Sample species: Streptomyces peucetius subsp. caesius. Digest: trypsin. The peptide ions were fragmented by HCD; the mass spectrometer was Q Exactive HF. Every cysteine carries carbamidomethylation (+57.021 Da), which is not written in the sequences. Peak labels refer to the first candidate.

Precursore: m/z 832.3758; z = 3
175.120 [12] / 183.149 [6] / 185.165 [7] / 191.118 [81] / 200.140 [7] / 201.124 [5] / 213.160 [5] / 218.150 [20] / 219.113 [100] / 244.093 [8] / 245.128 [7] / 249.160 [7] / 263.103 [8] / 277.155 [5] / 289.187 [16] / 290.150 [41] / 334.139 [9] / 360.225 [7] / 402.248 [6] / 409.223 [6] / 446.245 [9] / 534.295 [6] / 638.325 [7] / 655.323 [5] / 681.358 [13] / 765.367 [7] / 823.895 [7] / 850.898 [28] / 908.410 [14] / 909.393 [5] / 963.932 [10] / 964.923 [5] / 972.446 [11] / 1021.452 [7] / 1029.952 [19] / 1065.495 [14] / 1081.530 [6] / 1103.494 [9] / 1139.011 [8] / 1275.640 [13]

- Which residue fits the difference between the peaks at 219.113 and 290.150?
  The spacing of 71.037 matches alanine (A), whose residue mass is 71.037.

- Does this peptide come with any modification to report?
  None to report.

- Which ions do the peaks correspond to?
  218.150 is y2+ +AK, 289.187 is y3+ +A, 360.225 is y4+ +A, 681.358 is y7+ +FSS, 1081.530 is y10+ +RED, 655.323 is y12++ +ID, 765.367 is y14++ +GY, 850.898 is y16++ +GN, 908.410 is y17++ +D, 972.446 is y18++ +Q, 1029.952 is y19++ +D, 1103.494 is y20++ +F, 1139.011 is y21++ +A, 219.113 is b2+ +FA, 290.150 is b3+ +A, 200.140 is y2-H2O+, 201.124 is y2-NH3+, 963.932 is y18-NH3++, 1021.452 is y19-NH3++, 191.118 is a2+, 244.093 is internal DQ, 249.160 is internal YI-CO, 263.103 is internal FD, 277.155 is internal YI, 334.139 is internal AFD

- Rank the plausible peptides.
  1. FAAFDQDGNGYIDREDFSSAAAK, 99%

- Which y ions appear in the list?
  y2, y3, y4, y7, y10, y12, y14, y16, y17, y18, y19, y20 and y21.

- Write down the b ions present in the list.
  b2 and b3.

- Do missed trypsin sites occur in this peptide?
  1, after R14.

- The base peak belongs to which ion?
  m/z 219.113 represents b2+, namely the first 2 residues (FA), charge 1+.